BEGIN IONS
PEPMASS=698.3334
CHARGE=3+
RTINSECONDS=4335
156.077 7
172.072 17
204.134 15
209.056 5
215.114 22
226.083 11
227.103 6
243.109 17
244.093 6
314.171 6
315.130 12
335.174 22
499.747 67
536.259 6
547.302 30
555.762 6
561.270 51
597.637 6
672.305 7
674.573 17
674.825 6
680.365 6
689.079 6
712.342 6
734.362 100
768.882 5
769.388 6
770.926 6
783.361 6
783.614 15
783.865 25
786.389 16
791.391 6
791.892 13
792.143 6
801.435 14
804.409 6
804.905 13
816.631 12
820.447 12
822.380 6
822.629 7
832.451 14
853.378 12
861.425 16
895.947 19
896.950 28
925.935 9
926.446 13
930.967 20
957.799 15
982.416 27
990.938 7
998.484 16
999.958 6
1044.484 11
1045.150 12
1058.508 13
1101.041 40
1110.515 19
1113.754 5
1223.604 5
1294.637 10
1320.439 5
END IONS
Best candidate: (+57.02)-NAENAIEALKEYEPEMGK [0.80]; alternatively other [0.20]
Neutral mass: 2091.978 Da
What each peak is:
- 204.134: y(2)
- 335.174: y(3)
- 561.270: y(5)
- 853.378: y(7)
- 982.416: y(8)
- 1110.515: y(9)
- 555.762: y(9)^2
- 1223.604: y(10)
- 1294.637: y(11)
- 712.342: y(12)^2
- 768.882: y(13)^2
- 804.409: y(14)^2
- 861.425: y(15)^2
- 925.935: y(16)^2
- 172.072: b(1)
- 243.109: b(2)
- 672.305: y(6)-H2O
- 226.083: b(2)-NH3
- 215.114: a(2)
- 314.171: int AIE
- 315.130: int AEN
- 769.388: y(13)^2 iso1

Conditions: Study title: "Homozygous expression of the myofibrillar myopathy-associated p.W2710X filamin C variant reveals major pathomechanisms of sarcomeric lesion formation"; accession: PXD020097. Origin (species): Mus musculus. Conditions of this sample: material: soleus muscle fiber sarcoplasm, laser-microdissected; extract: tryptic digest. Enzyme used for proteolysis: trypsin. Note that the instrument was Q Exactive.